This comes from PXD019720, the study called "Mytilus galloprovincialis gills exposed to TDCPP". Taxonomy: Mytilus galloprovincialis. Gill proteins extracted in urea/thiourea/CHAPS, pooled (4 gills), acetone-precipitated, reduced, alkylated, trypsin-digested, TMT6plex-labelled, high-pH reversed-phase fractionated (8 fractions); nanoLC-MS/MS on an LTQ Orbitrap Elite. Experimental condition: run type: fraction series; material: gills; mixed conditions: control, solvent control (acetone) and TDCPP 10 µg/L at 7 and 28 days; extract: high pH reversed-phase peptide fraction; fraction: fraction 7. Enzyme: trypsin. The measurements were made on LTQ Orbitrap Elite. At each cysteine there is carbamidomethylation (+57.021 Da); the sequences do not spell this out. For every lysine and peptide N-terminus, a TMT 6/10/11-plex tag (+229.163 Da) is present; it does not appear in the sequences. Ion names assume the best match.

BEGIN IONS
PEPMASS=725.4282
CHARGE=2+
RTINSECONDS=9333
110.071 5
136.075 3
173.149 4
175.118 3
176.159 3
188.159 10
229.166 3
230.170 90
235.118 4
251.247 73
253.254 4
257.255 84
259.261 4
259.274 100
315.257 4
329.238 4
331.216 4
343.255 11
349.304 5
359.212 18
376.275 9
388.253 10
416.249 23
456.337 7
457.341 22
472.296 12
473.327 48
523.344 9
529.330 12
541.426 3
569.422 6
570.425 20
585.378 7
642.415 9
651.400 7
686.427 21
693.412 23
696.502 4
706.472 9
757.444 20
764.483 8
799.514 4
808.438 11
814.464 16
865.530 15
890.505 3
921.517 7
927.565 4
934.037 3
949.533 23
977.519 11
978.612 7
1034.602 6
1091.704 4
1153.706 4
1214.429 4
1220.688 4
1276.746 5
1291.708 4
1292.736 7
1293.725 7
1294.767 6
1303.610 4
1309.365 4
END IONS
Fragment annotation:
  230.170 tag ion
  473.327 y2
  416.249 b1
  949.533 a6
  693.412 y4
  757.444 b4
  814.464 b5
  529.330 b2
  808.438 y5
  977.519 b6
  388.253 a1
  376.275 y1
  642.415 b3
  921.517 y6
  1034.602 y7
  136.075 imm(Y)
Match: WLIDGYPK
Confidence: 0.99
Formula: C65[13C]8H110N12[15N]2O16 | Calculated monoisotopic mass: 1448.8433 Da | Share of listed intensity explained: 36% | Bond coverage: 7 of 7 | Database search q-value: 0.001 | Source protein: Glycogen [starch] synthase (MGAL_10B011801, A0A8B6G054) | Organism: Mytilus galloprovincialis | Neutral mass: 1448.842 Da | Stretches of unproven order: none